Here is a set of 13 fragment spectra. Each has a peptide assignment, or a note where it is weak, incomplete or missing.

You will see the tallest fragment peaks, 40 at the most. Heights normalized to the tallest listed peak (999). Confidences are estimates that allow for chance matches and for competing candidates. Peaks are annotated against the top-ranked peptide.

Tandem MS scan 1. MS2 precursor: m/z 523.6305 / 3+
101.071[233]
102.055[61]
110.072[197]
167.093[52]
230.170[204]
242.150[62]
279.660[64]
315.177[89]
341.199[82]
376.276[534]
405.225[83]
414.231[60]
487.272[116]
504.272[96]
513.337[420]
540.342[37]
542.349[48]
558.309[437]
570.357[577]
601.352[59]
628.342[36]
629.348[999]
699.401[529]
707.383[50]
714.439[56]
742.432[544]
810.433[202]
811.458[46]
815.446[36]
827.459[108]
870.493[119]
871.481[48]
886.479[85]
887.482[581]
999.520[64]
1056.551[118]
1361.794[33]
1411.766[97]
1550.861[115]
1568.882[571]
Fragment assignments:
  629.35 b4
  570.36 y3
  1568.88 precursor
  742.43 b5
  376.28 y1
  699.40 y4
  558.31 b3
  513.34 y2
  101.07 immonium Q
  230.17 cleaved tag
  810.43 y5-17
  110.07 immonium H
  870.49 b6
  1056.55 b8
  487.27 b2
  827.46 y5
  405.23 y5-18^2
  341.20 y4-18^2
  242.15 int(LQ)
  102.06 immonium E
  414.23 y5^2
  601.35 a4
  714.44 a5
Proposed peptide: [TMT6plex]-EQAALQEGHK[TMT6plex] - 0.99
Bonds covered: 8 of 9
Protein's organism: Mus musculus

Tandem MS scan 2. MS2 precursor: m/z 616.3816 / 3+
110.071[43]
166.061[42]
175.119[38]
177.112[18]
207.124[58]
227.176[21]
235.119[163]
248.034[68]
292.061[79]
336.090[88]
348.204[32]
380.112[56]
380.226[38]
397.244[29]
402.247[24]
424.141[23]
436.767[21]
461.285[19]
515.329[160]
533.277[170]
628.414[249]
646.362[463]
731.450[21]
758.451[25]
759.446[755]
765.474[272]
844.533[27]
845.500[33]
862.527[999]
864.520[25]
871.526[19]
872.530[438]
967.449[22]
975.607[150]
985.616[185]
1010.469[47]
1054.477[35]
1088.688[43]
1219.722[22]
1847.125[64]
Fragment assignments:
  862.53 y7
  759.45 b5
  646.36 b4
  872.53 b6
  765.47 y6
  628.41 y5
  985.62 b7
  533.28 b3
  235.12 int(PH)
  515.33 y4
  975.61 y8
  1847.13 precursor
  207.12 int(PH-28)
  110.07 immonium H
  1088.69 y9
  175.12 y1
  845.50 y7-17
  348.20 int(LPH)
  844.53 a6
  402.25 y3
  1219.72 b9
  731.45 a5
  227.18 int(II)
  461.29 int(ILPH)
Proposed peptide: [TMT6plex]-TSDIIILPHIILNR - 0.99
Bonds covered: 10 of 13
Protein's organism: Mus musculus

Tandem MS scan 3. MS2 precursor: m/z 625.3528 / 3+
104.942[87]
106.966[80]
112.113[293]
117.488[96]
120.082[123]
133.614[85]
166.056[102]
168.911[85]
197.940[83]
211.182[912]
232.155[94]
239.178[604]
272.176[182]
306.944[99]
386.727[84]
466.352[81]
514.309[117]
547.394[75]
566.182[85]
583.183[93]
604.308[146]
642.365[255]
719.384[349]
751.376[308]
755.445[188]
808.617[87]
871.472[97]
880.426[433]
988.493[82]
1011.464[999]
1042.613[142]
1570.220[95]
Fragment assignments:
  719.38 b5
  642.37 y5
  755.45 y6
  272.18 y2
  1042.61 y9
  514.31 y4
Proposed peptide: [TMT6plex]-SSLSDISSLLQIEPR - 0.90
Bonds covered: 6 of 14
Protein's organism: Mus musculus

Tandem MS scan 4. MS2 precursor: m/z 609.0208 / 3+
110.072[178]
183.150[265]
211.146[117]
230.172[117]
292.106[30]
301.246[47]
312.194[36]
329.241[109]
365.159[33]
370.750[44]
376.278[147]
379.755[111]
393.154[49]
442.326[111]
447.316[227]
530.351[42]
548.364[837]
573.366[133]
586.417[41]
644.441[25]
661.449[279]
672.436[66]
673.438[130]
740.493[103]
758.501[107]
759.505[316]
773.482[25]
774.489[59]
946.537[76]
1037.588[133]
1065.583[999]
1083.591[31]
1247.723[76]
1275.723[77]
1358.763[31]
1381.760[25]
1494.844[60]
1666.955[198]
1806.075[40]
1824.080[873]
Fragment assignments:
  110.07 immonium H
  376.28 y1
  230.17 cleaved tag
  586.42 y3
Proposed peptide: [TMT6plex]-C[Propionamide]LALATHDNPLK[TMT6plex] - 0.60

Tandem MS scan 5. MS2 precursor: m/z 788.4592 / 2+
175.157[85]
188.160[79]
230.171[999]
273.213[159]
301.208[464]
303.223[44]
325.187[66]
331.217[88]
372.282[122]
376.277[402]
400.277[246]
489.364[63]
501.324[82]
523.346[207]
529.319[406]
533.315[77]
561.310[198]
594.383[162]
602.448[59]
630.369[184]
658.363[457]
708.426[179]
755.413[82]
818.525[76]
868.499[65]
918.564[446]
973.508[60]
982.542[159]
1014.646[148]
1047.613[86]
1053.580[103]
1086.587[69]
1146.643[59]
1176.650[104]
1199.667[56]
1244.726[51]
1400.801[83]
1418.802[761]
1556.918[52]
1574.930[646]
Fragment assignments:
  230.17 cleaved tag
  301.21 b1
  658.36 b4
  918.56 y6
  529.32 b3
  376.28 y1
  400.28 b2
  523.35 y2
  630.37 a4
  708.43 y4
  594.38 y3
  273.21 a1
  982.54 b7
  372.28 a2
  1176.65 y8
  1053.58 b8
  1047.61 y7
  755.41 b5
  501.32 a3
  325.19 int(PLN)
  868.50 b6
Proposed peptide: [TMT6plex]-AVEEPLNAFK[TMT6plex] - 0.99
Bonds covered: 9 of 9
Protein's organism: Mus musculus

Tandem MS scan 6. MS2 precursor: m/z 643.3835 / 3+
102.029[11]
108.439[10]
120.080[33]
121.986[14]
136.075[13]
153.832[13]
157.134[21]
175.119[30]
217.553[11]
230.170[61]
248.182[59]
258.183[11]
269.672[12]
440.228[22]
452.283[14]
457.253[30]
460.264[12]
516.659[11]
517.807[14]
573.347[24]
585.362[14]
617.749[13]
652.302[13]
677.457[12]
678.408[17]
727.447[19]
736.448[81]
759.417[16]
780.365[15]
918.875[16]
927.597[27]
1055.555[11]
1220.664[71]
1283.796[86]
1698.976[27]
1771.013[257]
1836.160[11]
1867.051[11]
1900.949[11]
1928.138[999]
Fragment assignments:
  1928.14 precursor
  736.45 b8^2
  230.17 cleaved tag
  457.25 y4
  175.12 y1
  927.60 y6
  573.35 b3
  440.23 y4-17
  727.45 b8-18^2
  678.41 y9^2
  759.42 b4
  585.36 y8^2
  460.26 b2
Proposed peptide: [TMT6plex]-TEIWLELK[TMT6plex]PQGR - 0.90
Bonds covered: 6 of 11
Protein's organism: Mus musculus

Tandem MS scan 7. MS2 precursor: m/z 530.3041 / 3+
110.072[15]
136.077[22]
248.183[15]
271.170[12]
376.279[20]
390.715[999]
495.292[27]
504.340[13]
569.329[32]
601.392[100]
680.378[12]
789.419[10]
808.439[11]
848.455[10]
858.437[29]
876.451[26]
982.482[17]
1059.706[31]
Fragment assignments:
  390.72 b5^2
  495.29 b2
  136.08 immonium Y
  376.28 y1
  110.07 immonium H
Proposed peptide: [TMT6plex]-QHLDGYRNK[TMT6plex] - 0.65

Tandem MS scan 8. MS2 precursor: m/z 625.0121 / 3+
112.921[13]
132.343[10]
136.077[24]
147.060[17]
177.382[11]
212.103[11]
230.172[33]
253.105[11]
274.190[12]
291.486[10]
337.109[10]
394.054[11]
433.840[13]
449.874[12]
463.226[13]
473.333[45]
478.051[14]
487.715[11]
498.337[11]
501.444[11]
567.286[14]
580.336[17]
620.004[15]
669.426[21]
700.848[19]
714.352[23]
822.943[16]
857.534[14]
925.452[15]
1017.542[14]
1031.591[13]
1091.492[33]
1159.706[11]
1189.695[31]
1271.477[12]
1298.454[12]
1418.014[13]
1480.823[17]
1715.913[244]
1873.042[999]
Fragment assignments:
  1873.04 precursor
  473.33 y2
  230.17 cleaved tag
  136.08 immonium Y
  714.35 b3
  669.43 y4-17
  700.85 b9^2
  1480.82 y10
  580.34 y8^2
  925.45 b5
  567.29 b2
  1159.71 y8
Proposed peptide: [TMT6plex]-YC[Propionamide]FPNYVGRPK[TMT6plex] - 0.90
Bonds covered: 5 of 10

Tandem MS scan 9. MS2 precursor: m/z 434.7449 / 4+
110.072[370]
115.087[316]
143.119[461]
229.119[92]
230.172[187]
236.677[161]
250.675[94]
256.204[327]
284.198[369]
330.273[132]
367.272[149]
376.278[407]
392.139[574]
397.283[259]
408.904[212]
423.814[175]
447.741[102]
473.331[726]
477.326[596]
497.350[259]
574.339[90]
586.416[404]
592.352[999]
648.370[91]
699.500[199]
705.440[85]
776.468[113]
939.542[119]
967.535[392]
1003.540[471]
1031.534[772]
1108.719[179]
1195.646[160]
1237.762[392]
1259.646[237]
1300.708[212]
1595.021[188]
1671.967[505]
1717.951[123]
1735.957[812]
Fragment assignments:
  592.35 y3
  1735.96 precursor
  1031.53 b6
  477.33 y2
  1003.54 a6
  376.28 y1
  967.54 b6-64
  110.07 immonium H
  1259.65 b8
  230.17 cleaved tag
  1195.65 b8-64
  447.74 b5^2
  648.37 b3
  574.34 y3-18
  705.44 y4
Proposed peptide: [TMT6plex]-RFDM[Oxidation]VHIDTK[TMT6plex] - 0.99
Bonds covered: 6 of 9
Protein's organism: Mus musculus

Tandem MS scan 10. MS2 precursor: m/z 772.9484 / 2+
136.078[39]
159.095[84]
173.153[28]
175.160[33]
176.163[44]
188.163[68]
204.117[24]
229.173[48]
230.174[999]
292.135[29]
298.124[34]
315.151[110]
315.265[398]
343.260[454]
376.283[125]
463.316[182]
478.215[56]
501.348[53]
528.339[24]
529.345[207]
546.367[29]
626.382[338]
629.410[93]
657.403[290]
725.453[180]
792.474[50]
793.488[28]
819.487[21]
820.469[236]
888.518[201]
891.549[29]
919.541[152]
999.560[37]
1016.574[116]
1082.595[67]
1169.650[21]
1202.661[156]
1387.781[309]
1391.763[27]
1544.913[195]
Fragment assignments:
  230.17 cleaved tag
  343.26 b1
  315.27 a1
  626.38 y3
  657.40 b3
  820.47 b4
  529.35 b2
  888.52 y5
  1544.91 precursor
  463.32 y2
  725.45 y4
  1202.66 y7
  919.54 b5
  376.28 y1
  1016.57 y6
  315.15 int(WQ)
  629.41 a3
  159.10 immonium W
  478.22 int(WQY)
  501.35 a2
  792.47 a4
  136.08 immonium Y
  999.56 y6-17
  292.14 int(QY)
  891.55 a5
  1169.65 b7
Proposed peptide: [TMT6plex]-IWQYVYSK[TMT6plex] - 0.99
Bonds covered: 7 of 7

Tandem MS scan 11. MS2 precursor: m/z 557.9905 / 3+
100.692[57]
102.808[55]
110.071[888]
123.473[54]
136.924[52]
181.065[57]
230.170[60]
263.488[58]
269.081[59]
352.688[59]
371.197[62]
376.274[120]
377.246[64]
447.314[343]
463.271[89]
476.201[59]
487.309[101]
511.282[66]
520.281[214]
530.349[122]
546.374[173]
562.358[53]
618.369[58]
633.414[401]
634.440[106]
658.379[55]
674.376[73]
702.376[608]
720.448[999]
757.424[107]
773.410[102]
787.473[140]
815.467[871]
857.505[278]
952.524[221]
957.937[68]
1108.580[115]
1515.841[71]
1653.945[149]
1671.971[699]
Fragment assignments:
  720.45 y5
  110.07 immonium H
  815.47 b6
  1671.97 precursor
  702.38 b5
  633.41 y4
  447.31 y2
  857.51 y6
  952.52 b7
  520.28 b8^2
  546.37 y3
  787.47 a6
  376.27 y1
  1108.58 b9-18
  511.28 b8-18^2
  230.17 cleaved tag
Proposed peptide: [TMT6plex]-GLC[Propionamide]GAIHSSVAK[TMT6plex] - 0.99
Bonds covered: 7 of 11
Protein's organism: Mus musculus

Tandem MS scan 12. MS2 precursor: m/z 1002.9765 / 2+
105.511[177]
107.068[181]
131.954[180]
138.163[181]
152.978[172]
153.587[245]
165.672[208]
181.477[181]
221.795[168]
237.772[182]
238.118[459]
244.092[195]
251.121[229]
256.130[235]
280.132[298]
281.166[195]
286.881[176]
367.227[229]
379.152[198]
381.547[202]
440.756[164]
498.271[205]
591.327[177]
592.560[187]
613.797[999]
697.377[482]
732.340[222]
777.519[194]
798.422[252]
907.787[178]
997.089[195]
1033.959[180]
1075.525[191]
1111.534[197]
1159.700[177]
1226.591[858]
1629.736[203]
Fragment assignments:
  613.80 b9^2
  1226.59 b9
  697.38 b4
  238.12 int(PAS-18)
  280.13 y2
  798.42 b5
  256.13 int(PAS)
  367.23 b1
  732.34 b12-18^2
  498.27 b2
  1111.53 b8
Proposed peptide: [TMT6plex]-HMAQTANQDPASIMFN - 0.90
Bonds covered: 7 of 15
Protein's organism: Mus musculus

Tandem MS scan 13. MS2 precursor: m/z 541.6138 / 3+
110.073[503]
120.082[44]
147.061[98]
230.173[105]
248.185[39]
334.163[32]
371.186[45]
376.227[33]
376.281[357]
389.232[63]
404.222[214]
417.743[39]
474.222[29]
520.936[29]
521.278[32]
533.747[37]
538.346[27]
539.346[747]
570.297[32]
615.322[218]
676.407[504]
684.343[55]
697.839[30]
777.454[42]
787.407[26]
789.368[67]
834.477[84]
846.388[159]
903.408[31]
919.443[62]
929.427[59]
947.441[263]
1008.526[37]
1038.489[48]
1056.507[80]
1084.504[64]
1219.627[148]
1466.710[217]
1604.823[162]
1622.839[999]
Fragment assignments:
  1622.84 precursor
  539.35 y2
  676.41 y3
  110.07 immonium H
  376.28 y1
  947.44 b6
  615.32 b3
  404.22 b1
  846.39 b5
  1219.63 y8
  230.17 cleaved tag
  834.48 y5
  1056.51 a7
  789.37 b4
  1084.50 b7
  389.23 y4^2
  919.44 a6
  929.43 b6-18
  777.45 y4
  417.74 y5^2
  533.75 b7-18^2
  1008.53 y6
  376.23 a1
Proposed peptide: [TMT6plex]-C[Propionamide]PNC[Propionamide]GTHYK[TMT6plex] - 0.90
Bonds covered: 7 of 8

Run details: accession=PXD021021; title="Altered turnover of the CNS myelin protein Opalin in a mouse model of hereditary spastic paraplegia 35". Sample origin: Mus musculus. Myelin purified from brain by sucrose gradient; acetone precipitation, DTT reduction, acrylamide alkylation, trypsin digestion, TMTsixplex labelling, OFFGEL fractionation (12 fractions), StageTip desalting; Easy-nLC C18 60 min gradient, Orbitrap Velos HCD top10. The sample was digested using trypsin. The instrument was LTQ Orbitrap Velos. The software merged each recognised isotope cluster into one peak at charge 1.